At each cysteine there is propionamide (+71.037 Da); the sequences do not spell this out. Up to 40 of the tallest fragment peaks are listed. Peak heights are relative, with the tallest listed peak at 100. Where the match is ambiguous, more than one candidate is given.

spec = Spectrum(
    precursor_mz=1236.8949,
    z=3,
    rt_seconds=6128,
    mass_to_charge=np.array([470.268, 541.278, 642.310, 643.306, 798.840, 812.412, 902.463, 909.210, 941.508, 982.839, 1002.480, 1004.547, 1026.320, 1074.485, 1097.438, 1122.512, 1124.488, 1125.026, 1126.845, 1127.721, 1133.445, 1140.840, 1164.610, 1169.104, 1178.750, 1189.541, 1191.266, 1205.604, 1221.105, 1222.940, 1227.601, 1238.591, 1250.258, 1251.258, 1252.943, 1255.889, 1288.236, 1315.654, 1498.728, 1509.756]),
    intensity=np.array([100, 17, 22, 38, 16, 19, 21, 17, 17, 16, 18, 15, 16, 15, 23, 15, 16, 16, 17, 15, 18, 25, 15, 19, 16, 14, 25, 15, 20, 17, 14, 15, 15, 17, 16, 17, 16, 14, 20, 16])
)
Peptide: NYGVVDPDDLYDVYCYAEDLNGELFLGDPPEK (0.60)
Observed mass: 3707.663 Da
Explained peaks: 642.310: y6, 902.463: y8, 1315.654: y12, 1122.512: y19(2+)

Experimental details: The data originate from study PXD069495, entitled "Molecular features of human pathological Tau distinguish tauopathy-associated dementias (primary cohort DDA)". The sample is from Homo sapiens. Experimental condition: material: cerebral cortex; clinical group: Alzheimer disease; extract: sarkosyl-insoluble fraction. For digestion, trypsin was used. The instrument in this experiment was timsTOF Pro.